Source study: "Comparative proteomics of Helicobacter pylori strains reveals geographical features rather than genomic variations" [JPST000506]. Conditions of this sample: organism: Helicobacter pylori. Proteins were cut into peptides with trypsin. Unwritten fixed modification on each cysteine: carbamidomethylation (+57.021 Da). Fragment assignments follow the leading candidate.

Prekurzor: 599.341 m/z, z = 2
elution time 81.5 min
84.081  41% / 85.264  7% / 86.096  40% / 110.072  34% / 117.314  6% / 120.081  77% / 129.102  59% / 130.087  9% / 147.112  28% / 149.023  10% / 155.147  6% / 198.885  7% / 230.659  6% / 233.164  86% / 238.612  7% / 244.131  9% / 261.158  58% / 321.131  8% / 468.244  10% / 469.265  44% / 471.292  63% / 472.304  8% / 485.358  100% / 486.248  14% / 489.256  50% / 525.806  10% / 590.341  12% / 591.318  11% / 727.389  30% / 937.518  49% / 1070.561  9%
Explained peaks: imm(K-NH3) 84.081, imm(L/I) 86.096, imm(H) 110.072, imm(F) 120.081, y1-H2O 129.102, y1-NH3 130.087, y1 147.112, a2 233.164, y2-NH3 244.131, b2 261.158, b8++ 469.265, y4 471.292, y9++ 525.806, prec-H2O++ 590.341, b6 727.389, b8 937.518
Proposed sequence: FLSNHKPINK 99%
Modifications: none
Chemical formula: C55H88N16O14
Theoretical neutral mass: 1196.6666 Da
Intensity explained: 71%
Cleavages seen: 5 of 9
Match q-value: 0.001
Residues the ladder does not order: S3-K6, P7-I8